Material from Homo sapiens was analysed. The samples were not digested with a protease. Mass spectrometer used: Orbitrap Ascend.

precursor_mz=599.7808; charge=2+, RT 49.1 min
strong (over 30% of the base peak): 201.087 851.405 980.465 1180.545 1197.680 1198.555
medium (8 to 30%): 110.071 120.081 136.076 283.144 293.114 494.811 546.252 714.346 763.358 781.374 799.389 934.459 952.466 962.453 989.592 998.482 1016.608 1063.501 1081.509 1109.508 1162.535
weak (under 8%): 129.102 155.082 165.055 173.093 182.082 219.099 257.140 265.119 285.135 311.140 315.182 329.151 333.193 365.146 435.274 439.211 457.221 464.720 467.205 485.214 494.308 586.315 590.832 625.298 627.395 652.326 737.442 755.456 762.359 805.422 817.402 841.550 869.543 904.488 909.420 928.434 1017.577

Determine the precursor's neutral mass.
Neutral mass: 1197.547 Da; formula: (m/z − 1.00728) × 2.

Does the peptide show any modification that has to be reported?
No, none to report.

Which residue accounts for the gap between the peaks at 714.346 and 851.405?
With a residue mass of 137.059, histidine (H) matches the gap of 137.059.

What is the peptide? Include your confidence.
EAFHGKFYEA
Confidence in the match: 99%
Close rivals: none found

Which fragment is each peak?
1198.555  p
851.405  y7
201.087  b2
980.465  b8
120.081  Imm-F
998.482  y8
136.076  Imm-Y
714.346  y6
1081.509  a9
1109.508  b9
799.389  b7-H2O
962.453  b8-H2O
952.466  a8
110.071  Imm-H
546.252  b9-H2O(2+)
467.205  b4-H2O
173.093  a2
485.214  b4
652.326  b6-H2O
817.402  b7
457.221  a4
219.099  y2
333.193  GKF internal

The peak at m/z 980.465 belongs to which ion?
The peak at m/z 980.465 is assigned to b8, which represents the first 8 residues (EAFHGKFY), charge 1+.